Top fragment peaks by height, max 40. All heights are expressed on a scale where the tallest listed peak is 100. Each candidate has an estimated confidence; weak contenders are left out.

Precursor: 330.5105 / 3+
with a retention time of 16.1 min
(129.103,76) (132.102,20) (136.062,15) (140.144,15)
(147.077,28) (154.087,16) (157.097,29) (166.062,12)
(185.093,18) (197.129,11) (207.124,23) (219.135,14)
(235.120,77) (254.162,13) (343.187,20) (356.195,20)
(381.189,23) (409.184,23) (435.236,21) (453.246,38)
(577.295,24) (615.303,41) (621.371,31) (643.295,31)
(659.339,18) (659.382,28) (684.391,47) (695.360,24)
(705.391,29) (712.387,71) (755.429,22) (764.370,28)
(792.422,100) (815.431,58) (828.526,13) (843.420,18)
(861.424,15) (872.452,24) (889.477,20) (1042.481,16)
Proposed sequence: KPSSHPHSL (confidence 99%)
Molecular formula: C43H68N14O13
Monoisotopic mass: 988.5090 Da
Error: +0.6 ppm
Share of listed intensity explained: 17%
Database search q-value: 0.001
From protein: Protein Shroom3 (SHROOM3, Q8TF72)
Protein positions: 595-603
Species: Homo sapiens
Order not shown by the fragments: S4-H5
Interpreted peaks: y1 at 132.102; b3²⁺ at 157.097; y2 at 219.135; y3 at 356.195; y4-H2O at 435.236; y4 at 453.246; y7 at 764.370; y8-H2O at 843.420; y8 at 861.424

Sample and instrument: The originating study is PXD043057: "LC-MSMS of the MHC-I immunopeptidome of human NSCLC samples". Material from Homo sapiens was analysed. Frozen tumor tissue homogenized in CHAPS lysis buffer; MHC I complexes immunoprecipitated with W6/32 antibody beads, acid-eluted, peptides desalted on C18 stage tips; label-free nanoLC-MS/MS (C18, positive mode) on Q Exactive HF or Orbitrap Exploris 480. The sample: material: lung tumor tissue; clinical group: non-small cell lung carcinoma; extract: MHC class I immunoprecipitation (W6/32), eluted peptides. No protease was used to prepare these peptides.